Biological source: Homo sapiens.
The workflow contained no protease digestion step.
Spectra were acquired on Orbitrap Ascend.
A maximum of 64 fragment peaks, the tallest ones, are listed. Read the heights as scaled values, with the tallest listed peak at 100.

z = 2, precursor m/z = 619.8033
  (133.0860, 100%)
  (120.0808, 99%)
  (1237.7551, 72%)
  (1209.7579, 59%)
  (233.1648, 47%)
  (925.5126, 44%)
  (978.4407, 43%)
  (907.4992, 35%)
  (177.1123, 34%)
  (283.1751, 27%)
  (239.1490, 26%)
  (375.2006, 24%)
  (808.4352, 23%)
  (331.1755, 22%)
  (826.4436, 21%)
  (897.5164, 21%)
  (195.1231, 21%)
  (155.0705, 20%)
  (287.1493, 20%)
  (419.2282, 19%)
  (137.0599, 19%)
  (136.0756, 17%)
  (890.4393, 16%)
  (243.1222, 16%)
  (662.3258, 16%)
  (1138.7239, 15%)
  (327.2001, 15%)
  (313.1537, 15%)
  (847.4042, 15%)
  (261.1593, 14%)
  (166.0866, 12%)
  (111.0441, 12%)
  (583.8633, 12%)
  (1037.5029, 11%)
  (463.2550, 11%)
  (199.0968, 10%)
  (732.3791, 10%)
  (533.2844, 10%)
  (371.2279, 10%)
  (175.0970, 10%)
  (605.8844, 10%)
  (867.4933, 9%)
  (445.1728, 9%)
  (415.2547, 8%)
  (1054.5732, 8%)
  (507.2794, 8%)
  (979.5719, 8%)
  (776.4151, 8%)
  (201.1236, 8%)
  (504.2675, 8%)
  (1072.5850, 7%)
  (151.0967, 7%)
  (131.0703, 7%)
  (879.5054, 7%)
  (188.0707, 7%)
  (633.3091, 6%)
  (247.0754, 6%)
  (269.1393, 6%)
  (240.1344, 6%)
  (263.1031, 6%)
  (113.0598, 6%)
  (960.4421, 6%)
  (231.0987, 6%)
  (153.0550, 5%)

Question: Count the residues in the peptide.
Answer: Residues: 10.

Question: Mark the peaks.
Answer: {"imm F": 120.0808, "a2": 233.1648, "y7": 847.4042, "b2": 261.1593, "y6": 732.3791, "y4": 504.2675, "y5": 633.3091, "b8-H2O": 960.4421}

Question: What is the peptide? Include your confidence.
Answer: FLMDVEKDEL
Conf.: near certain
Probably mixed in: EAFDLEARTW (2+), giving y4 533.2844, y5 662.3258, y7 890.4393, y8 1037.5029